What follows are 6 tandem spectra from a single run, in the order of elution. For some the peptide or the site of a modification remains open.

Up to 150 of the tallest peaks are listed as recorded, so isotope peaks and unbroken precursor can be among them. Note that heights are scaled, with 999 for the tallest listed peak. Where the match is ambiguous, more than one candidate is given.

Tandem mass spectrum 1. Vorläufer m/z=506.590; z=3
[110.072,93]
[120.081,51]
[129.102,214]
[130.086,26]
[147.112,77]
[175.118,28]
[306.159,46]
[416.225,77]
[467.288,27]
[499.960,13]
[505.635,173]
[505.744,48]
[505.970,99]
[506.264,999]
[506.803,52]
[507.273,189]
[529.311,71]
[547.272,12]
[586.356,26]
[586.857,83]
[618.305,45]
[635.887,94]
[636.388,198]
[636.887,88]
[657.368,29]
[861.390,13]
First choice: TRASIQNEADN[+0.9840]GLK
Confidence in the match: 85%
Could also be: none close
Peak labels: 129.102 (y1-H2O) | 130.086 (y1-NH3) | 147.112 (y1) | 416.225 (b4) | 529.311 (b5) | 547.272 (y5) | 618.305 (y6) | 657.368 (b6) | 861.390 (y8)

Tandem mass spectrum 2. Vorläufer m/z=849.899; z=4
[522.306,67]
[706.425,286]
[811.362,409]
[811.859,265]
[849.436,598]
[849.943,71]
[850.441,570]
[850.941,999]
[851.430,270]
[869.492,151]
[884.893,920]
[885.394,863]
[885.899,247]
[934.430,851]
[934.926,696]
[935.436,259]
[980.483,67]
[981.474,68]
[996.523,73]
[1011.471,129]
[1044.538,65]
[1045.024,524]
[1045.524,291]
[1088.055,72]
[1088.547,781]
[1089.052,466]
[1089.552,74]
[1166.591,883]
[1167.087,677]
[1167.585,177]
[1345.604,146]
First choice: VATHILAYEDDSNVVFFEGNYTEYEADRK isolated at M+1
Confidence in the match: 90%
Could also be: none close
Peak labels: 522.306 (b5) | 706.425 (b7) | 811.362 (y13++) | 811.859 (y13++ M+1) | 869.492 (b8) | 884.893 (y14++) | 885.394 (y14++ M+1) | 885.899 (y14++ M+2) | 934.430 (y15++) | 934.926 (y15++ M+1) | 935.436 (y15++ M+2) | 1011.471 (y8) | 1345.604 (y11)

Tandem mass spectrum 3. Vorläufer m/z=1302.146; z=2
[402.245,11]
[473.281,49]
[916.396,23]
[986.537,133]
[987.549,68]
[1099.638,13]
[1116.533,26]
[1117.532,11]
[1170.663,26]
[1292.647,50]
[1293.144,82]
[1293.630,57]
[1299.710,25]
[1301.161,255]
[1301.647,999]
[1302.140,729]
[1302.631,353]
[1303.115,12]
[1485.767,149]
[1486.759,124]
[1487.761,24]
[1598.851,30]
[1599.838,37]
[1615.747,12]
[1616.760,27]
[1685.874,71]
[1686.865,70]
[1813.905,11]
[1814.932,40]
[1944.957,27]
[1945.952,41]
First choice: KMSFYMQSLGEEAIGSGQALALNR isolated at M+2
Confidence in the match: 90%
Could also be: none close
Peak labels: 402.245 (y3) | 473.281 (y4) | 916.396 (b7) | 986.537 (y10) | 987.549 (y10 M+1) | 1099.638 (y11) | 1116.533 (b9) | 1117.532 (b9 M+1) | 1170.663 (y12) | 1292.647 (prec-NH3++) | 1293.144 (prec-NH3++ M+1) | 1299.710 (y13) | 1485.767 (y15) | 1486.759 (y15 M+1) | 1487.761 (y15 M+2) | 1598.851 (y16) | 1615.747 (b14) | 1616.760 (b14 M+1) | 1685.874 (y17) | 1686.865 (y17 M+1) | 1813.905 (y18) | 1944.957 (y19) | 1945.952 (y19 M+1)

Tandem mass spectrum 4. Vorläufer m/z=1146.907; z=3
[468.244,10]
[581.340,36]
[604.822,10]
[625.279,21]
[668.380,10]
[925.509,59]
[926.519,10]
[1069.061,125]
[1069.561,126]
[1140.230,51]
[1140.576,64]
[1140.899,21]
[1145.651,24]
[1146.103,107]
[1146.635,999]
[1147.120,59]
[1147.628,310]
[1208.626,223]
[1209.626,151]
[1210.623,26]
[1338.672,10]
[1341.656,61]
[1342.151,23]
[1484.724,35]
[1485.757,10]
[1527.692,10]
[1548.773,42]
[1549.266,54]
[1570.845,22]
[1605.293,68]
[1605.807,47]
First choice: QVIGDEISDDYIKSFLQFEPADGVTSPSLHK isolated at M+3
Confidence in the match: 45%
Could also be: QVIGDEISDDYVKTFLQFEPADGVTSPSLHK isolated at M+3 [5%]; QVIGDEISDDYIKSFLQ[+0.9840]FEPADGVTSPSLHK isolated at M+2 [5%]
Peak labels (top candidate): 581.340 (y5) | 604.822 (y12++) | 625.279 (b6-NH3) | 668.380 (y6) | 925.509 (y9) | 926.519 (y9 M+1) | 1140.230 (prec-NH3+++) | 1208.626 (y12) | 1209.626 (y12 M+1) | 1210.623 (y12 M+2) | 1484.724 (y14)

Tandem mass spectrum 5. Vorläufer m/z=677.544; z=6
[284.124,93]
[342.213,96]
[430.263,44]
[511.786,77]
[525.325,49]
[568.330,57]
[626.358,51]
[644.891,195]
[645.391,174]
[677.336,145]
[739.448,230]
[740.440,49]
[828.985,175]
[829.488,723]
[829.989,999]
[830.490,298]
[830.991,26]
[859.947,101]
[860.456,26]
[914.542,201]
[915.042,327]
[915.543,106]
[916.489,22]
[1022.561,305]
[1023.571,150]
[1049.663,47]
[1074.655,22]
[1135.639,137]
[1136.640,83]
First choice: IINREIPADIIYEDDQILAFKDIAPAAPVHFLVIPK isolated at M+2
Confidence in the match: 45%
Could also be: IINREIPADIIYEDDQ[+0.9840]ILAFKDIAPAAPVHFLVIPK isolated at M+1 [15%]
Either deamidation, or the instrument picked a heavier isotope.
Peak labels (top candidate): 284.124 (int PAD) | 430.263 (y12+++) | 511.786 (b9++) | 525.325 (y9++) | 568.330 (b10++) | 626.358 (b5) | 644.891 (y12++) | 645.391 (y12++ M+1) | 739.448 (b6) | 1022.561 (b9) | 1023.571 (b9 M+1) | 1049.663 (y9) | 1135.639 (b10) | 1136.640 (b10 M+1)

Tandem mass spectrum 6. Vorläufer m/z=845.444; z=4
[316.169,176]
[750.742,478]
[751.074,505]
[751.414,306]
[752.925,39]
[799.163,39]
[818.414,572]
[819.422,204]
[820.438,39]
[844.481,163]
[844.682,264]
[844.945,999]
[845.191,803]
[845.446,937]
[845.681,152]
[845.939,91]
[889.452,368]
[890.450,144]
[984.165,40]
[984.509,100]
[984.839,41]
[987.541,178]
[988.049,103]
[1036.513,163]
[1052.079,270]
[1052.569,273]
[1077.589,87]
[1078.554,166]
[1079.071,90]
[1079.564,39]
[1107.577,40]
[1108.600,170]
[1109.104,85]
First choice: LALQMIDHYLGDTLRETGKLAFAGGC[+57.0215]ALNVK isolated at M+3
Confidence in the match: 30%
Could also be: IALQMIDHYLGDTLRETGKLAFAGGC[+57.0215]ALNVK isolated at M+3 [30%]
These differ only by I and L, which have the same mass.
Peak labels (top candidate): 818.414 (y8) | 819.422 (y8 M+1) | 889.452 (y9) | 890.450 (y9 M+1) | 984.165 (y27+++) | 1036.513 (y10) | 1078.554 (b19++)

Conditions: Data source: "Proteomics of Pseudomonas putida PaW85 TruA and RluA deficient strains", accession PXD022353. Sample source (organism): Pseudomonas putida KT2440. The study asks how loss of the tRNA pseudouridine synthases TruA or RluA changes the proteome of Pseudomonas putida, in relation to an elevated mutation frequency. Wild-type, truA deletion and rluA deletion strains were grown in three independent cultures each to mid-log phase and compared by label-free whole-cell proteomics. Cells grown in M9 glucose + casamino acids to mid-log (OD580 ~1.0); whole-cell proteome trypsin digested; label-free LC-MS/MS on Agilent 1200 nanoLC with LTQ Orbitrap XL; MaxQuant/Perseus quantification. Sample conditions: strain: PaW85 (KT2440 isogenic); material: whole cells; genotype: truA deletion; medium: M9 glucose + casamino acids; time: mid-log phase. The protein sample was treated with trypsin for digestion. Instrument used: LTQ Orbitrap XL.